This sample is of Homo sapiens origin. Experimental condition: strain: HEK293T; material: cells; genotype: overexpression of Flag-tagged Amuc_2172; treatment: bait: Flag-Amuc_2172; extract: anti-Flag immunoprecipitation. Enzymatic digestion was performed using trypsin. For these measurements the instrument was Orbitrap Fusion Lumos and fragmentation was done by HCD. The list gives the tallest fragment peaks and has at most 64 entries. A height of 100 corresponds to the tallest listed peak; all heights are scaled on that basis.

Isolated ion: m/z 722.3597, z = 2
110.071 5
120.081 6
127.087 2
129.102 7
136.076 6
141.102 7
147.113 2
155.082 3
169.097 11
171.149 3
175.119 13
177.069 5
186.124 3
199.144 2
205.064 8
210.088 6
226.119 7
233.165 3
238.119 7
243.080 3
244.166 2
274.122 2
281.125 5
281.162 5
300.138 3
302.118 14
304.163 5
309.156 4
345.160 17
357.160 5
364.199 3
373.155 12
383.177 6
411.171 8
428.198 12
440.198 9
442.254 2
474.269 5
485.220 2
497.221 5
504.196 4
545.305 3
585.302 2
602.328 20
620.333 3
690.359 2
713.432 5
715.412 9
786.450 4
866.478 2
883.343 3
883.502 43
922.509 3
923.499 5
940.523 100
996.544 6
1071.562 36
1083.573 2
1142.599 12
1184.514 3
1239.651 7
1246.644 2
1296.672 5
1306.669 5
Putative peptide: M(ox)GPAMGPALGAGIER
ID confidence: very high, 99%
Lower-ranked matches: none
Modifications: oxidation on M1; Monoisotopic mass: 1442.7010 Da; Mass error: +2.7 ppm; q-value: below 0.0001; Protein match: Heterogeneous nuclear ribonucleoprotein M (HNRNPM, P52272); Residues: 592-606; Protein's organism: Homo sapiens; Residues whose order the peaks leave open: G12-I13
Annotated peaks:
m/z 127.087: int GP-CO
m/z 141.102: int PA-CO
m/z 155.082: int GP
m/z 169.097: int PA
m/z 175.119: y1+
m/z 177.069: a2+
m/z 205.064: b2+
m/z 226.119: int GPA
m/z 238.119: b3-CH4SO+
m/z 274.122: a3+
m/z 300.138: int PAM
m/z 302.118: b3+
m/z 304.163: y2+
m/z 309.156: b4-CH4SO+
m/z 345.160: a4+
m/z 357.160: int GPAM
m/z 373.155: b4+
m/z 440.198: b5-CH4SO+
m/z 442.254: y9++
m/z 474.269: y4+
m/z 497.221: b6-CH4SO+
m/z 504.196: b5+
m/z 545.305: y5+
m/z 585.302: y6-NH3+
m/z 602.328: y6+
m/z 620.333: y13++
m/z 690.359: precursor-CH4SO++
m/z 715.412: y7+
m/z 786.450: y8+
m/z 866.478: y9-NH3+
m/z 883.502: y9+
m/z 922.509: y10-H2O+
m/z 923.499: y10-NH3+
m/z 940.523: y10+
m/z 1071.562: y11+
m/z 1142.599: y12+
m/z 1239.651: y13+
m/z 1296.672: y14+